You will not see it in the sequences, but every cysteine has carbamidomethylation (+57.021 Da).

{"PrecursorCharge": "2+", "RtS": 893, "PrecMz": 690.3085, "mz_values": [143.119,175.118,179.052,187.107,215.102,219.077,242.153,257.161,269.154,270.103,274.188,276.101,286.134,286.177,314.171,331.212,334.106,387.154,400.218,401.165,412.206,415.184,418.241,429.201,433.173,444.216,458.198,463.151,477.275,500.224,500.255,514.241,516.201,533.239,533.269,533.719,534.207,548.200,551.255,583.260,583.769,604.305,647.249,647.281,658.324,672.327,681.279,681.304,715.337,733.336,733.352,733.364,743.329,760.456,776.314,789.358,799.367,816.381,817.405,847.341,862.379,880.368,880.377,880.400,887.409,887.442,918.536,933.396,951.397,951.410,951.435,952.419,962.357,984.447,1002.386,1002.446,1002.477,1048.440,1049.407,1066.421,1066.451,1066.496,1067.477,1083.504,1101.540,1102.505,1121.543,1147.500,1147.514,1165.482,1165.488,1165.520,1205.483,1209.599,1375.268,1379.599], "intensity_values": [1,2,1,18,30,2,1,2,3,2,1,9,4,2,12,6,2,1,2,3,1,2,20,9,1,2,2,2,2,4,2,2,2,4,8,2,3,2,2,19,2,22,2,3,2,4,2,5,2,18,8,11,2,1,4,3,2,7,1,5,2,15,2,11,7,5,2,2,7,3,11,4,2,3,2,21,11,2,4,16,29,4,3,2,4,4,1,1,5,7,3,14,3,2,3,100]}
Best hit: DVVDAM[+15.9949]EADSGVR, very high, 99%
PTMs: oxidation on M6
Calculated monoisotopic mass: 1378.6035 Da
Precursor mass error: -0.7 ppm
Explained intensity: 45%
Backbone bonds with an ion: 11 of 12
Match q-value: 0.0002
Neutral mass: 1378.602 Da
Stretches of unproven order: D1-V2
Peak annotations: b2 215.102 | y10 1066.451 | y6 604.305 | y10-CH4SO 1002.446 | y4 418.241 | y11 2+ 583.260 | a2 187.107 | y11 1165.520 | b3 314.171 | b4 429.201 | y5 533.269 | y7 733.352 | y8-CH4SO 816.381 | y3 331.212 | b8 847.341 | precursor-H2O 2+ 681.304 | b7 776.314 | b10 1049.407 | b12 1205.483 | y9 951.410 | b6 647.281 | int. DAM[+15.9949] 334.106 | y7-H2O 715.337 | y2-NH3 257.161 | y1 175.118 | y10-H2O 1048.440 | y8-H2O 862.379 | int. DAM[+15.9949]E 463.151 | y10 2+ 533.719 | y8 880.377 | y9-H2O 933.396 | a3 286.177 | y2 274.188 | int. VDAM[+15.9949] 433.173 | y11-H2O 1147.500

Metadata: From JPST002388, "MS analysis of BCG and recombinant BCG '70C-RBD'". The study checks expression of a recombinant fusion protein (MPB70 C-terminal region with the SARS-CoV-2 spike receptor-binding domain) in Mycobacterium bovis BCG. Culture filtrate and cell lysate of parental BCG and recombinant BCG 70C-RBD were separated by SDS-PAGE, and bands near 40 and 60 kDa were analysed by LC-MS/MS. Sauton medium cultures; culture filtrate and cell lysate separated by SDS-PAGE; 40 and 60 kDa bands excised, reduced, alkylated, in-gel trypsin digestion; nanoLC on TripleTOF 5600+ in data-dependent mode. Sample conditions: organism: Mycobacterium bovis BCG; medium: Sauton medium; extract: SDS-PAGE gel band, in-gel trypsin digest. The proteins underwent trypsin digestion. MS/MS acquired on TripleTOF 5600.